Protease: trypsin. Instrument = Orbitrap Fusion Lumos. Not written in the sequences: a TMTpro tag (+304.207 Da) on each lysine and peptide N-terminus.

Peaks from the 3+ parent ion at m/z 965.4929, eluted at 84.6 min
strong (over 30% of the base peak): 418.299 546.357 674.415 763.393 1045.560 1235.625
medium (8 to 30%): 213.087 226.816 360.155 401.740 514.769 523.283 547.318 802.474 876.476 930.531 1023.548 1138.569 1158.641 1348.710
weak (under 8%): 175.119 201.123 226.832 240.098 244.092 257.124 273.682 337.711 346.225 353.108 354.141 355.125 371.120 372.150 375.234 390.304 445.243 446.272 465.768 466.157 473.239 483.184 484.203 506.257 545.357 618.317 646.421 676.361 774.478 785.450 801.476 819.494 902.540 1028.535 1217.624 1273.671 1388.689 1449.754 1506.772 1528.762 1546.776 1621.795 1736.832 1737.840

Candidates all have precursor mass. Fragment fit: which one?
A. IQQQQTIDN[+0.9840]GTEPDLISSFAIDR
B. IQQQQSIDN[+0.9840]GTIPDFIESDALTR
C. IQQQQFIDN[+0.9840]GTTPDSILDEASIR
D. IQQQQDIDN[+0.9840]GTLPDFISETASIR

Choose D, IQQQQDIDN[+0.9840]GTLPDFISETASIR. b and y ion matches: 6 for A, 6 for B, 8 for C and 26 for D.

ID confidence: 0.99
Peak labels: 175.119 -> y1 +R, 375.234 -> y3 +SI, 446.272 -> y4 +A, 547.318 -> y5 +T, 676.361 -> y6 +E, 763.393 -> y7 +S, 876.476 -> y8 +I, 1023.548 -> y9 +F, 1138.569 -> y10 +D, 1235.625 -> y11 +P, 618.317 -> y11^2+, 1348.710 -> y12 +L, 1449.754 -> y13 +T, 1506.772 -> y14 +G, 1621.795 -> y15 +N[+0.9840], 1736.832 -> y16 +D, 418.299 -> b1 +I, 546.357 -> b2 +Q, 674.415 -> b3 +Q, 802.474 -> b4 +Q, 930.531 -> b5 +Q, 1045.560 -> b6 +D, 1158.641 -> b7 +I, 1273.671 -> b8 +D, 1388.689 -> b9 +N[+0.9840], 1546.776 -> b11 +GT, 1217.624 -> y11-H2O, 785.450 -> b4-NH3, 1028.535 -> b6-NH3, 1528.762 -> b11-H2O, 390.304 -> a1, 646.421 -> a3, 774.478 -> a4, 902.540 -> a5, 201.123 -> int(IS), 213.087 -> int(PD), 244.092 -> int(QD), 257.124 -> int(QQ), 360.155 -> int(PDF), 372.150 -> int(QQD), 473.239 -> int(LPDF), 1737.840 -> y16 isotope